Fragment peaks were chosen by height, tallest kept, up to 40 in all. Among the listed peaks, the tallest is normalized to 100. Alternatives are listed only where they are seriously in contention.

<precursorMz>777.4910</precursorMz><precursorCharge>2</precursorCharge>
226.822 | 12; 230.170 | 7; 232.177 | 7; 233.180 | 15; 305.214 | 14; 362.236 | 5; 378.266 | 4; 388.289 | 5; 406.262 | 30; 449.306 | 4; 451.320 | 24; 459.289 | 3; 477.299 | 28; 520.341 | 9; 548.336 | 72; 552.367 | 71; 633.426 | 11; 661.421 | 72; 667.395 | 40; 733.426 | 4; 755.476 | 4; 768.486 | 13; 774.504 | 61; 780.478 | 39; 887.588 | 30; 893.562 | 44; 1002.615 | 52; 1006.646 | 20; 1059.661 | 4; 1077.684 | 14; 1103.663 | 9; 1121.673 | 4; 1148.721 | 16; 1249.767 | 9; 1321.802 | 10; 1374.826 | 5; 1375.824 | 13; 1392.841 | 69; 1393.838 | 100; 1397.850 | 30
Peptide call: [+304.2071]-TAAILLDTK[+304.2071], 0.99
Modified residues: a TMTpro tag on the N-terminus and a TMTpro tag on K9
Formula: C58[13C]14H126N12[15N]4O20
Calculated mass: 1552.9685 Da
Precursor mass error: -0.7 ppm
Explained intensity: 69%
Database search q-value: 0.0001
Neutral mass: 1552.967 Da
What each peak is:
tag ion	305.21
a1	378.27
b1	406.26
a2	449.31
y1	451.32
b2-H2O	459.29
b2	477.30
a3	520.34
b3	548.34
y2	552.37
a4	633.43
b4	661.42
y3	667.40
prec-H2O++	768.49
b5	774.50
y4	780.48
b6	887.59
y5	893.56
b7	1002.62
y6	1006.65
y7	1077.68
b8	1103.66
y8	1148.72

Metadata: Enzyme: trypsin. Note that the instrument was Orbitrap Fusion Lumos.